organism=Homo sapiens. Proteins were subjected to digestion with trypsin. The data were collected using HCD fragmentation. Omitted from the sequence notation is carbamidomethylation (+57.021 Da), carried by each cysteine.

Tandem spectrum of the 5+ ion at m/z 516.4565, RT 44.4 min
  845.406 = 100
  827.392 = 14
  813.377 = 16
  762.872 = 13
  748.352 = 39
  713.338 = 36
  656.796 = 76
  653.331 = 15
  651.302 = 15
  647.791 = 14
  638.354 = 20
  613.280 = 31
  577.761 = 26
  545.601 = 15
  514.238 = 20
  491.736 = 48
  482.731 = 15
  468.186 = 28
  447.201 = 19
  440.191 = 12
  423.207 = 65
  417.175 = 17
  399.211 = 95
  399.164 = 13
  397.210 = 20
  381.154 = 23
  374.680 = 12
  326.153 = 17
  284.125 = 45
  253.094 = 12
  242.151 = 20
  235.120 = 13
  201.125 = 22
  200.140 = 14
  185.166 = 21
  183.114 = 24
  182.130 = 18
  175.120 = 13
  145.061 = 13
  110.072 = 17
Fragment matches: y1 (175.120), y3 (399.211), y4 (514.238), y5 (651.302), y5²⁺ (326.153), y6 (748.352), y6²⁺ (374.680), y7 (845.406), y7²⁺ (423.207), y8²⁺ (491.736), y10²⁺ (577.761), y11²⁺ (613.280), y12²⁺ (656.796), y13²⁺ (713.338), y14²⁺ (762.872), b2 (145.061), b5 (417.175), b9 (813.377), y7-H2O (827.392), y8-H2O²⁺ (482.731), y12-H2O²⁺ (647.791), b5-H2O (399.164), internal-LS-H2O (183.114), internal-LS (201.125), internal-HP (235.120), internal-LQ (242.151), internal-DH (253.094), internal-PAD (284.125), internal-AGDH (381.154), internal-PADL (397.210), internal-DHPP (447.201), internal-PADLLQ (638.354), imm. H (110.072)
Ranked matches:
#1 GSSGQPADLLQVLSAGDHPPHN(deam)HSR (confidence 99%)
Modified residues: deamidation on N22; Elemental formula: C108H168N36O38; Monoisotopic mass: 2577.2320 Da; Precursor error: +5.5 ppm; Matched intensity: 88%; Cleavages seen: 15 of 24; From protein: Zinc transporter ZIP12 (SLC39A12, Q504Y0); Location: 38-62; Taxon: Homo sapiens; Measured neutral mass: 2577.246 Da; Order not fixed by the main ion series: G1-S2, S3-Q5, P6-L9, L10-Q11, G16-D17, H23-S24